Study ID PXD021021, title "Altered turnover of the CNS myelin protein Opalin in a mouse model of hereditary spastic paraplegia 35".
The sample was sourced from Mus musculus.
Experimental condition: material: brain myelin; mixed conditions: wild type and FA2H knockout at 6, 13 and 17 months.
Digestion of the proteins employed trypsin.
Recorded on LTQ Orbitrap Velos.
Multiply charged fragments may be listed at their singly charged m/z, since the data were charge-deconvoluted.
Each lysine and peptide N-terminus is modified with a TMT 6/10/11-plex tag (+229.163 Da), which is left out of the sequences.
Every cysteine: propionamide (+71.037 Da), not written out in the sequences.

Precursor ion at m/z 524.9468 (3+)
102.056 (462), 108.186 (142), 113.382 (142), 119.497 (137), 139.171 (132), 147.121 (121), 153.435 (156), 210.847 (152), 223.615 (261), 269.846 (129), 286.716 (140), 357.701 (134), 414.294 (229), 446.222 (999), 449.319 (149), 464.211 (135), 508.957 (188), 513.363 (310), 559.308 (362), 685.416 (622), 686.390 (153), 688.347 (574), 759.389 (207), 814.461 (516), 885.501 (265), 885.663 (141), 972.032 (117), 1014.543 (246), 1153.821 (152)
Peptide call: ALVGDEAELPCR
How sure: 99%
PTMs: only the fixed ones
Elemental formula: C64[13C]4H114N17[15N]O22S
Calculated mass: 1571.8180 Da
Precursor error: +0.3 ppm
Cleavages seen: 7 of 11
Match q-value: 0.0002
Protein's organism: Mus musculus
Measured neutral mass: 1571.819 Da
Order taken from the database: A1-L2, G4-D5, P10-R12
Annotation: 446.222 = y3; 223.615 = y3²⁺; 559.308 = y4; 688.347 = y5; 759.389 = y6; 414.294 = b2; 513.363 = b3; 685.416 = b5; 814.461 = b6; 885.501 = b7; 1014.543 = b8; 102.056 = imm(E)